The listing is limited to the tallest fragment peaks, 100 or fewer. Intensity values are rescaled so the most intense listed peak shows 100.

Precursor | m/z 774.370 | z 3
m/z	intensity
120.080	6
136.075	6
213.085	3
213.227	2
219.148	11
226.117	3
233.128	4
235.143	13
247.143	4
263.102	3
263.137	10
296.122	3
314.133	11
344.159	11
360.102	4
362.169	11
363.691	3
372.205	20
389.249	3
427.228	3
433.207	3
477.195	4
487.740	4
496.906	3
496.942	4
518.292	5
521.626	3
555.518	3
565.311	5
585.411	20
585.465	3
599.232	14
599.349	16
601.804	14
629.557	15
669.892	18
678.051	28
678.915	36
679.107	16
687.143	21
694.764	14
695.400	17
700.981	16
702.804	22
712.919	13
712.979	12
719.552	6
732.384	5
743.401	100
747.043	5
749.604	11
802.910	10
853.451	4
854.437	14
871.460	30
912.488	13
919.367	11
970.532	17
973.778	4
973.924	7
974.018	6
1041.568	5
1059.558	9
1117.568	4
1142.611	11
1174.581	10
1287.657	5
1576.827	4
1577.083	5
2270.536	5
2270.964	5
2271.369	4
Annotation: {"389.249": "y3", "518.292": "y4", "743.401": "y6", "372.205": "y6++", "871.460": "y7", "970.532": "y8", "1041.568": "y9", "1142.611": "y10", "247.143": "b2", "362.169": "b3", "477.195": "b4", "919.367": "b8", "363.691": "y6-NH3++", "853.451": "y7-H2O", "854.437": "y7-NH3", "427.228": "y7-H2O++", "1287.657": "y11-H2O", "344.159": "b3-H2O", "219.148": "a2", "296.122": "internal PDT-H2O", "314.133": "internal PDT", "360.102": "internal DDE", "433.207": "internal PYTA", "120.080": "F immonium", "136.075": "Y immonium"}
Candidate peptides:
  VFDDEPDTPYTAVQPQELTR [99%]
PTMs: none | Molecular formula: C102H153N25O37 | Calculated monoisotopic mass: 2320.0859 Da | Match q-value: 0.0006 | Source protein: Dynein heavy chain (SS50377_18281, V6LE55) | Taxon: Spironucleus salmonicida | Precursor neutral mass: 2320.088 Da

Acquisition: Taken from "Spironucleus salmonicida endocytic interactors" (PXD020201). Source species: Spironucleus salmonicida. Recorded for this sample: extract: native anti-HA co-immunoprecipitation eluate. Digestion protease: trypsin. Mass spectrometer used: Orbitrap Fusion Lumos.